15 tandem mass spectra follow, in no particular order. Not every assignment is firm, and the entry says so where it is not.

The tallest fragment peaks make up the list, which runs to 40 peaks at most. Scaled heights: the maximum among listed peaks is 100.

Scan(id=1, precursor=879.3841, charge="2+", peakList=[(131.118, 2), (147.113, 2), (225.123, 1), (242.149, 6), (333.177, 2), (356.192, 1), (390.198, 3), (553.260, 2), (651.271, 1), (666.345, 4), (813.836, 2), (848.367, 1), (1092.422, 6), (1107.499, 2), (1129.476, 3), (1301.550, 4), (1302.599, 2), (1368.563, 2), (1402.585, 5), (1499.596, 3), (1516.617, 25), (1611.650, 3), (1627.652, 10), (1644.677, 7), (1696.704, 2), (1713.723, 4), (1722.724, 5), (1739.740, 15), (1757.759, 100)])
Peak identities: 147.113 -> y1, 333.177 -> y3, 390.198 -> y4, 553.260 -> y5, 666.345 -> y6, 1107.499 -> y9, 1402.585 -> y12, 1516.617 -> y13, 1644.677 -> y14, 242.149 -> b2, 356.192 -> b3, 651.271 -> b6, 1092.422 -> b9, 1368.563 -> b11, 1611.650 -> b14, 1499.596 -> y13-NH3, 1627.652 -> y14-NH3, 813.836 -> y14-H2O++, 225.123 -> b2-NH3, 1757.759 -> precursor
Rank 1: IQNTGDYYDLYGGEK with a sodium ion in place of a proton (+21.982 Da); the site is not settled
Estimated probability: 0.90

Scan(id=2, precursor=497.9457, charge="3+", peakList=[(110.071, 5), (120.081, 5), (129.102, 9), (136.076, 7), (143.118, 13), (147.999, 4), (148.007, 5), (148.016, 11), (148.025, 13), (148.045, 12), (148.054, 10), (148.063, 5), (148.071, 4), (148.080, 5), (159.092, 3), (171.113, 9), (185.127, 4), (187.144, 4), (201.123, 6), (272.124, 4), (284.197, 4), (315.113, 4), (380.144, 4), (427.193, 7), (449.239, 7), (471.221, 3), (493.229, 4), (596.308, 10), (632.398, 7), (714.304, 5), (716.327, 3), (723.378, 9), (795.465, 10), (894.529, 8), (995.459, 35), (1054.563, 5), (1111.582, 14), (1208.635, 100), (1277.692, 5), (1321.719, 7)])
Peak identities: 632.398 -> y5, 795.465 -> y6, 894.529 -> y7, 1054.563 -> y8, 1111.582 -> y9, 1208.635 -> y10, 1321.719 -> y11, 171.113 -> b2, 284.197 -> b3, 596.308 -> y10-NH3++, 143.118 -> a2, 315.113 -> int(PGC[+57.0215]), 714.304 -> int(PGC[+57.0215]VYH), 110.071 -> H immonium, 136.076 -> Y immonium
Rank 1: GLLPGC[+57.0215]VYHVQLK[+8.0142]
Estimated probability: 0.99

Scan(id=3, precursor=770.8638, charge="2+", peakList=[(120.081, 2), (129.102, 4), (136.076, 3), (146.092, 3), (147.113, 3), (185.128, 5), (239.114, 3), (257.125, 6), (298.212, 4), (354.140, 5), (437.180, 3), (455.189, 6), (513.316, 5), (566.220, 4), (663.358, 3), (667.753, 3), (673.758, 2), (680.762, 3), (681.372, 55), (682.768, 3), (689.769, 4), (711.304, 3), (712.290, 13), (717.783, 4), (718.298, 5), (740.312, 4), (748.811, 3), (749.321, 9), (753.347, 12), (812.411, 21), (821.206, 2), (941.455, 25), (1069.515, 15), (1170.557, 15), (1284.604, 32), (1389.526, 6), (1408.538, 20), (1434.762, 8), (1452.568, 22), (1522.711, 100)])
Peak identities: 185.128 -> y1, 681.372 -> y5, 812.411 -> y6, 941.455 -> y7, 1069.515 -> y8, 1170.557 -> y9, 1284.604 -> y10, 257.125 -> b2, 239.114 -> b2-H2O, 354.140 -> b3-NH3, 455.189 -> b4-NH3, 711.304 -> b6-H2O, 712.290 -> b6-NH3
Rank 1: QQNTQEMPWNVR[+10.0083]
Estimated probability: 0.99

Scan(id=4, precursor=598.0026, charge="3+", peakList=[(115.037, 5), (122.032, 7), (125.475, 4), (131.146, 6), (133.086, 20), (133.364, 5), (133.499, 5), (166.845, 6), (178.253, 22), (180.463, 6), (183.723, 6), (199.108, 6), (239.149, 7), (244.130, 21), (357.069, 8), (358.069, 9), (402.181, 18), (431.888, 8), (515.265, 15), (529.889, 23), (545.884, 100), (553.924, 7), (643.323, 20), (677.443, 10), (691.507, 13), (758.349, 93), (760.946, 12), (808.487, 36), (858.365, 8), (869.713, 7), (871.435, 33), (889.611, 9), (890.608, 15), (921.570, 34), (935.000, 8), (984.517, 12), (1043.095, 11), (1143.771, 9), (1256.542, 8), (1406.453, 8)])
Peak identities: 402.181 -> y3, 515.265 -> y4, 643.323 -> y5, 758.349 -> y6, 871.435 -> y7, 984.517 -> y8, 677.443 -> b6, 808.487 -> b7, 921.570 -> b8
Rank 1: K[+8.0142]NLLVTMLIDQLC[+57.0215]GR[+10.0083]
Estimated probability: 0.99

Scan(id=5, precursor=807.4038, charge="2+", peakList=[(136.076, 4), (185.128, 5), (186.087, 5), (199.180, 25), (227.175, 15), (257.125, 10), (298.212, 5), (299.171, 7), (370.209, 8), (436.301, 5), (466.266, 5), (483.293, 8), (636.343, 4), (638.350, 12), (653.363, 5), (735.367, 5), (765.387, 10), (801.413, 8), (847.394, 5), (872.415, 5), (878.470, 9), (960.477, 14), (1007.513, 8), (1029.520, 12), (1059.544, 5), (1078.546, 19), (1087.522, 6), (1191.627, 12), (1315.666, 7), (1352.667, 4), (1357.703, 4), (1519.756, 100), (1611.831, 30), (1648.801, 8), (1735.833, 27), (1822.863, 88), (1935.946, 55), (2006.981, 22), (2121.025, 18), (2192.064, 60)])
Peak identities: 185.128 -> y1, 299.171 -> y2, 1029.520 -> y9
Rank 1: DEGAVISQISDISNR[+10.0083]
Estimated probability: 0.35

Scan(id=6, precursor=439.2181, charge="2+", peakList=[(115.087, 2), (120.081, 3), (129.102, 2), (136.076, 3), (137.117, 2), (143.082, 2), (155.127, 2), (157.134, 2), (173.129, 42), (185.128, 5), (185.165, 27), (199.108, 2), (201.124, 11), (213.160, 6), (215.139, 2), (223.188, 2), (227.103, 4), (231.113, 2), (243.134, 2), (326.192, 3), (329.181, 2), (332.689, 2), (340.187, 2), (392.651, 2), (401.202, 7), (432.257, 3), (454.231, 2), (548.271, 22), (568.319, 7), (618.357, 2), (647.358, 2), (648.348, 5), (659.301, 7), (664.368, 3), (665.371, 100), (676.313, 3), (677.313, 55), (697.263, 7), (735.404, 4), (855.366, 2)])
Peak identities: 185.128 -> y1, 401.202 -> y3, 548.271 -> y4, 677.313 -> y5, 201.124 -> b2, 659.301 -> y5-H2O, 173.129 -> a2, 215.139 -> int(LE-CO), 243.134 -> int(LE), 120.081 -> F immonium
Rank 1: SLEFSER[+10.0083]
Estimated probability: 0.98

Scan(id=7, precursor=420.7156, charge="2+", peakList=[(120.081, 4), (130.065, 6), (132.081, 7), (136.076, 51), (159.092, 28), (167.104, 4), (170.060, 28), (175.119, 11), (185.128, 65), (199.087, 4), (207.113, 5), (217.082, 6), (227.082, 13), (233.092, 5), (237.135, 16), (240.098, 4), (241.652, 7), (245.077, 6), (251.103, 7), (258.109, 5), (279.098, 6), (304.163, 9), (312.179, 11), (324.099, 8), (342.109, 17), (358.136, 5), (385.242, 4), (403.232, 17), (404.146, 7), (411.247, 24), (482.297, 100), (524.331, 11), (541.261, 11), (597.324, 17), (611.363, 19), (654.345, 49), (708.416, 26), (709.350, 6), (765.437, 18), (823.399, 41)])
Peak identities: 185.128 -> y1, 385.242 -> y3, 482.297 -> y4, 241.652 -> y4++, 597.324 -> y5, 654.345 -> y6, 159.092 -> W immonium
Rank 1: WGDPVTR[+10.0083]
Estimated probability: 0.99

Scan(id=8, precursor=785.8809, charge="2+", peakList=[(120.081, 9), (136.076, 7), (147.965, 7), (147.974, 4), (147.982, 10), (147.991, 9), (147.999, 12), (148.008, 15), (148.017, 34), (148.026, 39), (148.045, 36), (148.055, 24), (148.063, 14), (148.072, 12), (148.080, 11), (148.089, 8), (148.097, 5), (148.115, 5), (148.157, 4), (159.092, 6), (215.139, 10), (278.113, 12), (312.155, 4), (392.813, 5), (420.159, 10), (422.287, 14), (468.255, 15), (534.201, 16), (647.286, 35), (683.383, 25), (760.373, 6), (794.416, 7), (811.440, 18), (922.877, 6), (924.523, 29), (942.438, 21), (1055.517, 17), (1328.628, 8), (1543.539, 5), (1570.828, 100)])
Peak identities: 468.255 -> y4, 942.438 -> y8, 1055.517 -> y9, 1328.628 -> y11, 312.155 -> b3-H2O, 215.139 -> a2, 159.092 -> W immonium
Rank 1: ELSWLDDLMPESK[+8.0142]
Estimated probability: 0.85

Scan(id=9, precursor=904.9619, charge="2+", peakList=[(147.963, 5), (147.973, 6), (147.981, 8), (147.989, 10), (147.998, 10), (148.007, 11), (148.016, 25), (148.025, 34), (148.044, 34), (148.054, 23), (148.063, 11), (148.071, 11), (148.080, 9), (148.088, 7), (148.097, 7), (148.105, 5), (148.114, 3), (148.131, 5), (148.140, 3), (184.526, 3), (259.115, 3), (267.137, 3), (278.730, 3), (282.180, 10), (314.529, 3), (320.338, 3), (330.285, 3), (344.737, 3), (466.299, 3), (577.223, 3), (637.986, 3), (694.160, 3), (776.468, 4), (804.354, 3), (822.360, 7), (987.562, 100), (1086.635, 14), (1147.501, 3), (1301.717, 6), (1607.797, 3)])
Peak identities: 282.180 -> y2, 466.299 -> y4, 776.468 -> y8, 987.562 -> y10, 1086.635 -> y11, 1301.717 -> y13, 822.360 -> b8, 577.223 -> b6-H2O, 804.354 -> b8-H2O
Rank 1: SFDSASQVPNPAAAAIPR[+10.0083]
Estimated probability: 0.90

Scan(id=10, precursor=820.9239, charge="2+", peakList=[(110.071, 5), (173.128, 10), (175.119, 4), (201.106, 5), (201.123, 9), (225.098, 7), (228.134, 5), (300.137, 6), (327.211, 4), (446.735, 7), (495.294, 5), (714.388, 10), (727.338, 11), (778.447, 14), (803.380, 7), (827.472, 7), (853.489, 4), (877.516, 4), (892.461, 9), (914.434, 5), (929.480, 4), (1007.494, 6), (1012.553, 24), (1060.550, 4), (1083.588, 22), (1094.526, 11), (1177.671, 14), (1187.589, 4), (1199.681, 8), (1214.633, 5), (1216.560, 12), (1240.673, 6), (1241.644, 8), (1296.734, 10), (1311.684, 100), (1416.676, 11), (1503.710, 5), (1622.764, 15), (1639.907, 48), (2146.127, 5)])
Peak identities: 327.211 -> y3, 714.388 -> y7, 827.472 -> y8, 1012.553 -> y10, 1083.588 -> y11, 1214.633 -> y12, 1311.684 -> y13, 201.123 -> b2, 173.128 -> a2, 300.137 -> int(PMA)
Rank 1: SLEPMAGQLSNSVATK[+8.0142]
Estimated probability: 0.99

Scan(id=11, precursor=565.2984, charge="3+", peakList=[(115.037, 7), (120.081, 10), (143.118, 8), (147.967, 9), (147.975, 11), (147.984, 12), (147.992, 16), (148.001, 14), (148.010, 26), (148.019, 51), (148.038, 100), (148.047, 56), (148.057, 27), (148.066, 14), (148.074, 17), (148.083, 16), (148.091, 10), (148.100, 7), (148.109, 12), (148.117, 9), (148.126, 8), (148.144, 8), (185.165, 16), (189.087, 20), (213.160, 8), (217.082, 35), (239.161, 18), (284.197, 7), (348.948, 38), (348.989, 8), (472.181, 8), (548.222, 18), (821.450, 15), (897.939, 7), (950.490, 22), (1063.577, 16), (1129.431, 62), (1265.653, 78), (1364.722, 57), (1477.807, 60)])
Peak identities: 821.450 -> y6, 950.490 -> y7, 1063.577 -> y8, 1265.653 -> y10, 1364.722 -> y11, 1477.807 -> y12, 217.082 -> b2, 189.087 -> a2, 284.197 -> int(LVA)
Rank 1: SELVAMLEEEELR[+10.0083]K[+8.0142]
Estimated probability: 0.70

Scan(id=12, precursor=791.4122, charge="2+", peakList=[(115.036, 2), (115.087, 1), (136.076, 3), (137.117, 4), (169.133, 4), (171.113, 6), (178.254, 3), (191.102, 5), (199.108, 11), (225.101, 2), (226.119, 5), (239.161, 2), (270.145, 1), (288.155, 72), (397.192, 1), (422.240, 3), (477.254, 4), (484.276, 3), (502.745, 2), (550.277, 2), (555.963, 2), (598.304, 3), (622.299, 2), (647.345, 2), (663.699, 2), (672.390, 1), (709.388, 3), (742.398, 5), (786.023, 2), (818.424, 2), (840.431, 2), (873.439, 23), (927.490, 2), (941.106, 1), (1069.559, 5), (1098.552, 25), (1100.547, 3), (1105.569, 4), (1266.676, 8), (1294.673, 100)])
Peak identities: 191.102 -> y2, 288.155 -> y3, 484.276 -> y5, 709.388 -> y7, 840.431 -> y8, 1105.569 -> y11, 477.254 -> b5, 742.398 -> b8, 873.439 -> b9, 1098.552 -> b11, 598.304 -> b12++, 1294.673 -> b13, 270.145 -> y3-H2O, 1266.676 -> a13, 171.113 -> int(PT-CO), 199.108 -> int(PT), 226.119 -> int(PQ), 397.192 -> int(PPAM), 422.240 -> int(PQPV), 622.299 -> int(PPAMPQ)
Rank 1: GGK[+8.0142]PEPPAMPQPVPTA
Estimated probability: 0.90

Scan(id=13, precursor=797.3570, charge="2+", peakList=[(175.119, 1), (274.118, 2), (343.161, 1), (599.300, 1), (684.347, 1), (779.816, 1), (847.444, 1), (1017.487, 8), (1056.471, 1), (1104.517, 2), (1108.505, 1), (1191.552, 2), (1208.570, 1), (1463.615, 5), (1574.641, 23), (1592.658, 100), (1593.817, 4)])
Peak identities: 599.300 -> y5, 1017.487 -> y9, 1104.517 -> y10, 1191.552 -> y11, 274.118 -> b2
Rank 1: SWESSPFSSPETSR[+10.0083]
Estimated probability: 0.90

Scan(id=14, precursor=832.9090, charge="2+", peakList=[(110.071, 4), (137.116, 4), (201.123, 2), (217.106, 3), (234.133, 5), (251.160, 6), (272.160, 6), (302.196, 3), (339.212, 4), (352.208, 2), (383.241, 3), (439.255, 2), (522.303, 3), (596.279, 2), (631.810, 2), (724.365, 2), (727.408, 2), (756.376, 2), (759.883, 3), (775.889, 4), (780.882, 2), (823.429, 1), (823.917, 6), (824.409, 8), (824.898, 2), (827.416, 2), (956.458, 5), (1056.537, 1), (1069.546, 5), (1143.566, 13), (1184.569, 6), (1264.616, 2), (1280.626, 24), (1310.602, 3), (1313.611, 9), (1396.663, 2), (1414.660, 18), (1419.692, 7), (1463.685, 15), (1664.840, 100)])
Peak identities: 302.196 -> y2, 439.255 -> y3, 756.376 -> y6, 827.416 -> y7, 956.458 -> y8, 1069.546 -> y9, 1184.569 -> y10, 1313.611 -> y11, 1414.660 -> y12, 775.889 -> y13++, 251.160 -> b2, 352.208 -> b3, 596.279 -> b5, 137.116 -> y1-H2O, 234.133 -> b2-NH3, 110.071 -> H immonium
Rank 1: NK[+8.0142]TEDLEATSEHFK[+8.0142]
Estimated probability: 0.99

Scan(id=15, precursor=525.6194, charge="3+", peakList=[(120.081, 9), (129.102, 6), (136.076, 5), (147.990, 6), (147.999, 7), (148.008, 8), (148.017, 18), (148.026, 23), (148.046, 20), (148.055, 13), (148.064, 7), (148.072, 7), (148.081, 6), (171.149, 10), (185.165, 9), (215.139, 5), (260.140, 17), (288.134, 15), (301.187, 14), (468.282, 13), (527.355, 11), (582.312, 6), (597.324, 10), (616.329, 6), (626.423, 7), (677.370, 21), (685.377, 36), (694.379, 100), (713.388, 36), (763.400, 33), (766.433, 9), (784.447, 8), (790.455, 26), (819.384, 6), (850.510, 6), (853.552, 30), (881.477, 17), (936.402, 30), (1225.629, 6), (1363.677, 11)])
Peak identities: 468.282 -> y4, 597.324 -> y5, 694.379 -> y6, 713.388 -> b5, 881.477 -> b7, 136.076 -> Y immonium
Rank 1: K[+8.0142]NWYLPAPEVSPR[+10.0083]
Estimated probability: 0.65

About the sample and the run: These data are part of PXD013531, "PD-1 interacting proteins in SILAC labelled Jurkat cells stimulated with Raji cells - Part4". In terms of species, the sample is from Homo sapiens. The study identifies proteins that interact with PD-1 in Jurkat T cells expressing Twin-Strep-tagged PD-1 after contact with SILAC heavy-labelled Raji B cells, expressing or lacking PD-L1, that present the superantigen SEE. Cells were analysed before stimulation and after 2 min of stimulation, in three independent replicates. Digestion enzyme: trypsin. MS instrument: Orbitrap Fusion Lumos. The software merged each recognised isotope cluster into one peak at charge 1.